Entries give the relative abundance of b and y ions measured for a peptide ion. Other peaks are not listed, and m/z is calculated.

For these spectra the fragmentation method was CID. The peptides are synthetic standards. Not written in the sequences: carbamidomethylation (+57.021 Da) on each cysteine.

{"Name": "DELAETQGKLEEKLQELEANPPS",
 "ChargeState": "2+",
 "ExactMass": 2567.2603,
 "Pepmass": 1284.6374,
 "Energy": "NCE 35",
 "MZ": [1135.063, 1183.590, 1214.590, 1343.633, 1085.547, 1078.042, 1227.124, 1584.812, 1712.870, 1841.913, 1954.997, 1042.523, 1471.728, 1225.642, 1354.685, 978.002, 1162.603, 1232.116, 1483.728, 1596.812, 856.405, 921.460, 1006.021, 1070.542, 1781.928, 558.241, 659.288, 727.362, 787.347, 798.909, 844.368, 972.463, 984.463, 1106.061, 414.198, 429.198, 891.468, 955.497],
 "I": [999, 170, 100, 100, 90, 80, 80, 80, 80, 80, 80, 70, 70, 50, 50, 40, 40, 40, 40, 40, 30, 30, 30, 30, 30, 20, 20, 20, 20, 20, 20, 20, 20, 20, 10, 10, 10, 10],
 "ann": ["b20^2", "b21^2", "b11", "b12", "b10", "b19^2", "y22^2", "b14", "b15", "b16", "b17", "b18^2", "b13", "y11", "y12", "b17^2", "y21^2", "b22^2", "y13", "y14", "y8", "b16^2", "y18^2", "y19^2", "y16", "b5", "b6", "y7", "b7", "y14^2", "b8", "b9", "y9", "y20^2", "y4", "b4", "y16^2", "y17^2"]}

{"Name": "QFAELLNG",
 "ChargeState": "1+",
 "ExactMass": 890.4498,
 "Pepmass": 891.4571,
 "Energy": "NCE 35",
 "MZ": [702.382, 816.425, 589.298, 616.330, 476.214, 545.293, 416.250, 763.398, 347.171],
 "I": [999, 549, 310, 100, 90, 80, 50, 30, 20],
 "ann": ["b6", "b7", "b5", "y6", "b4", "y5", "y4", "y7", "b3"]}

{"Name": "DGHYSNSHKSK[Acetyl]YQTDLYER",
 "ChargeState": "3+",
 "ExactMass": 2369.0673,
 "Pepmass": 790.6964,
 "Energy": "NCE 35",
 "MZ": [1030.987, 949.456, 580.309, 736.873, 924.442, 1087.505, 1344.643, 310.115, 723.823, 905.940, 642.292, 513.723, 895.890, 695.336, 848.918, 898.344, 796.384, 1098.485, 1257.611, 473.178, 674.253, 838.377, 560.210, 1033.964, 1099.517, 467.225, 557.239, 761.285, 1026.439, 629.309, 805.402, 304.162, 337.630, 544.256, 672.825, 952.432, 398.695, 1283.576, 1472.738],
 "I": [999, 669, 360, 300, 250, 250, 190, 160, 160, 160, 150, 140, 130, 120, 110, 110, 100, 100, 100, 90, 70, 70, 50, 50, 50, 40, 40, 40, 40, 30, 30, 20, 20, 20, 20, 20, 10, 10, 10],
 "ann": ["y16^2", "y15^2", "y4", "y11^2", "y7", "y8", "y10", "b3", "b12^2", "y14^2", "b11^2", "b9^2", "b15^2", "y5", "y13^2", "b8", "y6", "b18^2", "y9", "b4", "b6", "b14^2", "b5", "b17^2", "y17^2", "y3", "b10^2", "b7", "b9", "y9^2", "y12^2", "y2", "b6^2", "y8^2", "y10^2", "b16^2", "y6^2", "b11", "y11"]}

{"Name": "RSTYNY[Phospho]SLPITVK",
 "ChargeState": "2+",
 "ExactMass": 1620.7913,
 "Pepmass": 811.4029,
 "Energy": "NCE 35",
 "MZ": [1065.440, 557.366, 1275.577, 347.229, 757.482, 1277.618, 1378.665, 622.294, 670.450, 1114.554, 508.251, 557.781, 581.750, 738.350, 865.324, 952.356, 1475.693, 244.140, 476.682, 688.816, 1162.493, 246.181, 460.313, 533.224, 638.292, 689.836, 1000.511, 1465.697, 345.188, 639.312, 733.352, 1376.625],
 "I": [999, 400, 320, 210, 80, 80, 70, 50, 50, 50, 40, 40, 40, 40, 40, 40, 40, 30, 30, 30, 30, 20, 20, 20, 20, 20, 20, 20, 10, 10, 10, 10],
 "ann": ["b8", "y5", "b10", "y3", "y7", "y10", "y11", "b5", "y6", "y9", "b4", "y9^2", "b9^2", "b12^2", "b6", "b7", "b12", "b2", "b7^2", "b11^2", "b9", "y2", "y4", "b8^2", "b10^2", "y11^2", "y8", "y12", "b3", "y10^2", "y12^2", "b11"]}

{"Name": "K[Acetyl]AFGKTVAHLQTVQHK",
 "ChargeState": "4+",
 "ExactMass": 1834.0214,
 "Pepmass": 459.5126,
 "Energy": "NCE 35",
 "MZ": [531.296, 531.967, 574.335, 580.830, 631.354, 427.248, 555.646, 421.239, 563.646, 612.346, 446.240, 408.568, 491.777, 662.872, 776.436, 389.218, 242.150, 442.251, 287.671, 482.944, 548.319, 412.230, 495.778, 423.248, 338.195, 387.729, 365.882, 511.299, 740.405, 147.113, 284.172, 675.382, 712.406, 370.706, 853.489, 354.533, 517.960, 306.677, 723.912, 204.787, 256.153, 258.822, 285.168, 328.187, 330.854, 475.273, 845.488, 192.116, 225.799, 282.501, 463.937, 695.402],
 "I": [999, 719, 599, 579, 579, 460, 450, 430, 430, 420, 400, 350, 320, 310, 300, 270, 230, 230, 190, 180, 170, 140, 140, 110, 100, 90, 80, 80, 80, 70, 70, 70, 70, 60, 60, 50, 40, 30, 30, 20, 20, 20, 20, 20, 20, 20, 20, 10, 10, 10, 10, 10],
 "ann": ["y9^2", "y14^3", "b5", "y10^2", "y11^2", "y7^2", "y15^3", "y11^3", "b15^3", "y5", "b4", "b11^3", "b9^2", "b12^2", "b14^2", "b3", "b2", "b12^3", "b5^2", "y13^3", "b10^2", "y3", "y8^2", "b8^2", "b6^2", "b7^2", "b10^3", "y4", "y6", "y1", "y2", "b6", "b13^2", "y6^2", "y7", "y9^3", "b14^3", "y5^2", "y13^2", "y5^3", "y4^2", "b7^3", "y7^3", "b9^3", "y8^3", "b13^3", "b8", "b5^3", "b6^3", "b8^3", "y12^3", "y12^2"]}

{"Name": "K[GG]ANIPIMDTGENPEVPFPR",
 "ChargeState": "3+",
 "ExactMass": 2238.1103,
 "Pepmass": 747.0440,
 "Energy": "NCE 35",
 "MZ": [516.293, 841.457, 541.309, 862.420, 699.838, 849.911, 421.232, 615.361, 642.816, 478.253, 955.500, 984.480, 542.775, 812.885, 621.809, 882.487, 1398.668, 272.172, 549.784, 578.295, 997.514, 1084.542, 1284.625, 679.323, 751.446, 1141.564, 258.650, 419.240, 499.260, 998.993, 1098.561, 314.182, 428.225, 441.747, 571.285, 638.362, 910.946, 963.475, 1155.583],
 "I": [999, 649, 300, 290, 260, 250, 180, 170, 150, 120, 120, 110, 80, 80, 60, 60, 60, 50, 40, 40, 40, 40, 40, 30, 30, 30, 20, 20, 20, 20, 20, 10, 10, 10, 10, 10, 10, 10, 10],
 "ann": ["y4", "y7", "b4", "b15^2", "b12^2", "y15^2", "y7^2", "y5", "b11^2", "y8^2", "y8", "b17^2", "y9^2", "b14^2", "y11^2", "b7", "b12", "y2", "b9^2", "b10^2", "b8", "y9", "b11", "y12^2", "b6", "y10", "y4^2", "y3", "b8^2", "y18^2", "b9", "b2", "b3", "b7^2", "y10^2", "b5", "b16^2", "y17^2", "b10"]}

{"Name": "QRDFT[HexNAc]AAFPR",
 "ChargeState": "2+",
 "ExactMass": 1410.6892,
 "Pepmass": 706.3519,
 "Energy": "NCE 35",
 "MZ": [1012.510, 1127.537, 400.194, 1140.532, 561.314, 285.167, 619.296, 642.323, 272.172, 419.240, 490.277, 865.441, 1237.585, 993.464, 547.262, 564.272, 922.427, 851.389, 497.235, 426.198, 506.759, 1283.638, 281.161],
 "I": [999, 959, 509, 460, 340, 320, 300, 290, 260, 210, 190, 150, 150, 120, 90, 70, 70, 50, 40, 20, 20, 20, 10],
 "ann": ["y7", "y8", "b3", "b8", "y5", "b2", "b9^2", "y9^2", "y2", "y3", "y4", "y6", "b9", "b7", "b4", "y8^2", "b6", "b5", "b7^2", "b5^2", "y7^2", "y9", "y5^2"]}

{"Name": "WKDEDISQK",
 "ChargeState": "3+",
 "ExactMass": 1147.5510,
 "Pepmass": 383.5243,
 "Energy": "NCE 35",
 "MZ": [362.203, 481.743, 475.287, 674.278, 337.643, 238.147, 394.185, 158.094, 501.730, 360.182, 590.314, 147.113, 181.605, 275.171, 295.661, 559.251, 280.129, 437.701, 834.384],
 "I": [999, 380, 220, 190, 130, 110, 60, 50, 50, 40, 40, 30, 30, 30, 20, 20, 10, 10, 10],
 "ann": ["y3", "y8^2", "y4", "b5", "b5^2", "y4^2", "b6^2", "b2^2", "b8^2", "y6^2", "y5", "y1", "y3^2", "y2", "y5^2", "b4", "b4^2", "b7^2", "y7"]}

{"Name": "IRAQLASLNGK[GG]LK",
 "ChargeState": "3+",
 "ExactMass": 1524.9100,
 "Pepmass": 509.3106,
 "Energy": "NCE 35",
 "MZ": [653.409, 673.399, 740.441, 437.261, 559.356, 393.745, 370.724, 582.372, 327.208, 690.410, 427.266, 469.288, 853.525, 706.920, 873.515, 484.288, 291.690, 260.197, 502.335, 786.483, 270.192, 280.182, 337.203, 633.867, 529.322, 628.870, 147.113, 235.148, 341.230, 472.780, 171.118, 251.671, 593.351],
 "I": [999, 709, 679, 549, 529, 500, 420, 390, 370, 320, 310, 230, 180, 150, 150, 130, 110, 100, 90, 80, 50, 50, 50, 50, 40, 30, 20, 20, 20, 20, 10, 10, 10],
 "ann": ["b6", "y5", "b7", "y7^2", "y4", "y6^2", "b7^2", "b5", "b6^2", "b12^2", "b8^2", "b4", "b8", "y12^2", "y7", "b9^2", "b5^2", "y2", "y3", "y6", "b2", "y4^2", "y5^2", "b11^2", "y9^2", "y11^2", "y1", "b4^2", "b3", "y8^2", "b3^2", "y3^2", "y10^2"]}

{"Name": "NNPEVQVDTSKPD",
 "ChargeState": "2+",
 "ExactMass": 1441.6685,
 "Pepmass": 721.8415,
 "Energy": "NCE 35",
 "MZ": [607.799, 1212.585, 1214.590, 231.098, 662.299, 889.426, 781.384, 664.820, 1084.491, 554.257, 359.193, 682.315, 547.272, 655.323, 761.368, 896.411, 988.495, 997.458, 229.093, 446.225, 455.188, 326.146, 606.796, 1117.537],
 "I": [999, 999, 609, 420, 320, 310, 210, 170, 170, 160, 150, 140, 120, 120, 110, 100, 90, 90, 80, 50, 50, 40, 40, 20],
 "ann": ["y11^2", "b11", "y11", "y2", "y6", "y8", "b7", "y12^2", "b10", "b5", "y3", "b6", "y5", "b12^2", "y7", "b8", "y9", "b9", "b2", "y4", "b4", "b3", "b11^2", "y10"]}

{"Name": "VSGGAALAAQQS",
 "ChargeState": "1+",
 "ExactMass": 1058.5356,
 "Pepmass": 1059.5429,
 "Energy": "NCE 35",
 "MZ": [954.500, 826.442, 698.383, 627.346, 873.442, 617.325, 556.309, 504.241, 688.362, 816.421, 433.204, 443.225, 960.474],
 "I": [999, 450, 300, 260, 150, 70, 60, 50, 50, 40, 10, 10, 10],
 "ann": ["b11", "b10", "b9", "b8", "y10", "y6", "b7", "y5", "y7", "y9", "y4", "b6", "y11"]}

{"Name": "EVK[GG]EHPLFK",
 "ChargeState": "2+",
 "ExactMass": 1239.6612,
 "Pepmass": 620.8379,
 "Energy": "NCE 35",
 "MZ": [506.782, 504.318, 770.420, 641.377, 737.358, 556.317, 1094.563, 471.256, 294.181, 600.299, 547.785, 407.265, 947.495, 1012.557, 229.118, 300.653, 385.713, 474.251, 834.410],
 "I": [999, 809, 430, 300, 270, 260, 240, 220, 200, 100, 90, 80, 80, 80, 20, 20, 20, 20, 20],
 "ann": ["y7^2", "y4", "y6", "y5", "b5", "y8^2", "b8", "b3", "y2", "b4", "b8^2", "y3", "b7", "y7", "b2", "b4^2", "y6^2", "b7^2", "b6"]}

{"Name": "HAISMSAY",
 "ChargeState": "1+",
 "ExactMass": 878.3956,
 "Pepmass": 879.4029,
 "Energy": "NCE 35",
 "MZ": [698.329, 627.292, 540.260, 322.187, 409.219, 671.307, 340.150, 471.191, 558.223, 742.344],
 "I": [999, 370, 310, 140, 140, 130, 20, 20, 20, 20],
 "ann": ["b7", "b6", "b5", "b3", "b4", "y6", "y3", "y4", "y5", "y7"]}